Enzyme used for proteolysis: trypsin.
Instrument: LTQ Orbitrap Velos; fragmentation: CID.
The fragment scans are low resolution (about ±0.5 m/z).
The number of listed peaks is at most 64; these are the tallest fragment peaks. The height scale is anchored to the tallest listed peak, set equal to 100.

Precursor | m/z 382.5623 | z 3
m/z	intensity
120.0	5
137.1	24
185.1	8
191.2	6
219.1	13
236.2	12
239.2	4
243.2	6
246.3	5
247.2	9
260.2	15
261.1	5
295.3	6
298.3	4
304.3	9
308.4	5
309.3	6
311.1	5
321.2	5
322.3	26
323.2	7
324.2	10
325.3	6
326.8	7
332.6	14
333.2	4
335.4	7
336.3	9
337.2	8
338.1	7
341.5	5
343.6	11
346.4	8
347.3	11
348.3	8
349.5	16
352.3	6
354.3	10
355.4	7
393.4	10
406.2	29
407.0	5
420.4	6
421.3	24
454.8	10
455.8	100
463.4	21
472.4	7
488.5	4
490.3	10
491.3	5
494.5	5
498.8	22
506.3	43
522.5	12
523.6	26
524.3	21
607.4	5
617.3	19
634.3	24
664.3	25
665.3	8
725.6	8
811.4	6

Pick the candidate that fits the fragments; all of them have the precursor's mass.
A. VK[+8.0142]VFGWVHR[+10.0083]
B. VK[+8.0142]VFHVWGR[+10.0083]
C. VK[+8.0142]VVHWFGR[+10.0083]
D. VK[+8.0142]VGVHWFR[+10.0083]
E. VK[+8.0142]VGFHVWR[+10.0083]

Candidate A. b and y ion matches: 14 for A, 9 for B, 7 for C, 10 for D and 9 for E.

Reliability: secure, 99%
Assignments:
455.8	y7^2
406.2	y6^2
322.3	y2
664.3	y5
421.3	y3
332.6	y5^2
219.1	b2-NH3
236.2	b2
354.3	b6-H2O^2
304.3	y4^2 or y7^3
725.6	b6
185.1	y1
665.3	y5 13C
335.4	b3
811.4	y6
607.4	y4
120.0	imm F